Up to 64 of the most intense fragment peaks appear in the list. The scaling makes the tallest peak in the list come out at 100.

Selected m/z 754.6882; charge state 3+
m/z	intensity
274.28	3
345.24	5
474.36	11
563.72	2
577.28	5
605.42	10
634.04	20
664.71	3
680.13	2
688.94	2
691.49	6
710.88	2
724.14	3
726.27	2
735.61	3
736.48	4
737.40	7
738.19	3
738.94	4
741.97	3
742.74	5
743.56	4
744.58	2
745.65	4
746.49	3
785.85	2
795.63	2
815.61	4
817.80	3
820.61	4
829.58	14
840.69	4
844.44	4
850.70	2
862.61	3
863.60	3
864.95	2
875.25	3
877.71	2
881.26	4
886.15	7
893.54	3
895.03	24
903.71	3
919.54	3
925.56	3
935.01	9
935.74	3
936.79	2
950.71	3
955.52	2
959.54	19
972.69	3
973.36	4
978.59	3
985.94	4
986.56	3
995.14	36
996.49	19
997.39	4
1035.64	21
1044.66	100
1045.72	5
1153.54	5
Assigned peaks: y2 274.28; y3 345.24; y4 474.36; b10^2 577.28; y5 605.42; b11^2 634.04; b12^2 691.49; b14^2 829.58; b15^2 895.03; b16^2 959.54; b17^2 995.14; y8 996.49; y8+i 997.39; b18-H2O^2 1035.64; b18^2 1044.66; b10 1153.54
Best hit: RATGQVYDDFIDEFMEAVR - 0.99
Explained intensity: 65%
Precursor neutral mass: 2261.043 Da
Residues whose order the peaks leave open: R1-F10, E13-F14

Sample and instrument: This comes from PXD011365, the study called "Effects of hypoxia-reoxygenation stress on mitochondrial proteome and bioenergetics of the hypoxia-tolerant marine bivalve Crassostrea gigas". Sampled organism(s): Magallana gigas. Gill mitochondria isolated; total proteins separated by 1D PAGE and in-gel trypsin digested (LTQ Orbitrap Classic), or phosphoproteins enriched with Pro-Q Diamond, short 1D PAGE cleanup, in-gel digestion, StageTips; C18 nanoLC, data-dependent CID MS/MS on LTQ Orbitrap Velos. Recorded for this sample: material: gill mitochondria. The peptides result from digestion with trypsin. Which fragmentation method? CID. The fragment scans are low resolution (about ±0.5 m/z).